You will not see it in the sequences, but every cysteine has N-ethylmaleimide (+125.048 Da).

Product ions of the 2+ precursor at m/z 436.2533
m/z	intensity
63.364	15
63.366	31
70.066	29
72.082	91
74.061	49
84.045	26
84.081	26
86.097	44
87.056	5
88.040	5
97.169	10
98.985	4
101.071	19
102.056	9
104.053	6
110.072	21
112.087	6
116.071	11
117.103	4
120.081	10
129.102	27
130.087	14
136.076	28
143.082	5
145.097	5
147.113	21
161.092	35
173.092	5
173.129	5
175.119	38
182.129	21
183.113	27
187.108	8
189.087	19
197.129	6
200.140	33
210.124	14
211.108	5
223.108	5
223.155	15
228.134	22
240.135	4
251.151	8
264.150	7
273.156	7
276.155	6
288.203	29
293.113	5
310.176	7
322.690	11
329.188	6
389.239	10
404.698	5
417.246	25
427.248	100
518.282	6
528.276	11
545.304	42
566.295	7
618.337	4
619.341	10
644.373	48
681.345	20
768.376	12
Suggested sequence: QVVQEIR
Estimated confidence: 0.80
Other candidates: QVVQELR [0.20]
I/L variants: identical fragment masses.
Measured neutral mass: 870.492 Da
Ion assignments, taking the likeliest candidate:
72.082 → imm. V
84.045 → imm. E-H2O
86.097 → imm. L/I
101.071 → a1
102.056 → imm. E
112.087 → imm. R-NH3
175.119 → y1
200.140 → a2
210.124 → b2-H2O
211.108 → b2-NH3
228.134 → b2
264.150 → y4-H2O^2
273.156 → y4^2
288.203 → y2
310.176 → b3-NH3
322.690 → y5^2
417.246 → y3
427.248 → precursor-H2O^2
528.276 → y4-NH3
545.304 → y4
566.295 → b5-H2O
644.373 → y5
Likely interfering peptide: TSYELEK (2+), giving y1 147.113, b2 189.087, y2 276.155, y3 389.239, y4 518.282, y5 681.345, y6 768.376

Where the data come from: Sample source (organism): Drosophila melanogaster. Enzyme: trypsin. Instrument and fragmentation method: Q Exactive Plus, HCD.